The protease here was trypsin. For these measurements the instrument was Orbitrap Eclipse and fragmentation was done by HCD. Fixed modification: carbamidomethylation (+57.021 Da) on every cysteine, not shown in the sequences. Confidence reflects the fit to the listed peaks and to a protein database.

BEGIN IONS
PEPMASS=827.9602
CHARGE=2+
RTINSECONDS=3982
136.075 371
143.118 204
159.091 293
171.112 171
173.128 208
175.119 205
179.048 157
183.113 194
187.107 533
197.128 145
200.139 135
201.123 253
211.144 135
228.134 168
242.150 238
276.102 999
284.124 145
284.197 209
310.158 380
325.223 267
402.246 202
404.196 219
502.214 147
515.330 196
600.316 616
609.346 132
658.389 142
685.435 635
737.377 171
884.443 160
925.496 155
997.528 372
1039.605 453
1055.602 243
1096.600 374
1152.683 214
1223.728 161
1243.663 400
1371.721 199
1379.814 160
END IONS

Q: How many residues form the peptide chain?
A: Residue count: 14.

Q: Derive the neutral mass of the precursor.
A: 1653.906 Da = 2 × (m/z − 1.00728).

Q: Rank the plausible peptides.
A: {"GLIQFVLFHPVKPC": "very high, 99%"}

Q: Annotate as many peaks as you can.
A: {"143.12": "a2", "171.11": "b2", "179.05": "y1", "197.13": "PV internal", "242.15": "IQ internal", "276.10": "y2", "284.20": "b3", "325.22": "PVK internal", "404.20": "y3", "600.32": "y5", "658.39": "b6", "737.38": "y6", "884.44": "y7", "997.53": "y8", "1055.60": "b9", "1096.60": "y9", "1243.66": "y10", "1371.72": "y11", "1379.81": "b12"}

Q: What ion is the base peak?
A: m/z 276.102 = y2; the last 2 residues (PC), charge 1+.

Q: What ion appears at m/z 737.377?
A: Identity of m/z 737.377: y6 - the last 6 residues (HPVKPC), charge 1+.